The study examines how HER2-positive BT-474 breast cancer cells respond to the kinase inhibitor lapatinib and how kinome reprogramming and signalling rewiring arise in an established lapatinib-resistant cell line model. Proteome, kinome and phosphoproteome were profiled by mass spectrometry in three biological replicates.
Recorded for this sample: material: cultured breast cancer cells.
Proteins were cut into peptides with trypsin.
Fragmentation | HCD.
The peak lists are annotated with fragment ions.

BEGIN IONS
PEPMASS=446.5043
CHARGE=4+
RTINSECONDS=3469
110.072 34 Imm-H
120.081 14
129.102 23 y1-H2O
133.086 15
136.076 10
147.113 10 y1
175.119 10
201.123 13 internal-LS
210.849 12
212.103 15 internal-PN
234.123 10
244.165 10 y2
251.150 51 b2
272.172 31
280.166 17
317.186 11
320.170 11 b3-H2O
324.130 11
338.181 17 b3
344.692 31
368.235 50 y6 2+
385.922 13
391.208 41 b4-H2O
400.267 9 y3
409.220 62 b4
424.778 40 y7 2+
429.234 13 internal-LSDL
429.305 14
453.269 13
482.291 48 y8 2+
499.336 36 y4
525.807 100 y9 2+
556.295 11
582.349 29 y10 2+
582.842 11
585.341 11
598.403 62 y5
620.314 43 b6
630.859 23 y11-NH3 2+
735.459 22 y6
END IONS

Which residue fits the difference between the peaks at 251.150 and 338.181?
The difference is 87.031, which corresponds to serine (S), residue mass 87.032.

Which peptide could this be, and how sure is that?
LHSAPNLSDLHVVRPK
ID confidence: 99%

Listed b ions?
b2, b3, b4 and b6.

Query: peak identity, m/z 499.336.
The signal at m/z 499.336 corresponds to y4, namely the last 4 residues (VRPK), charge 1+.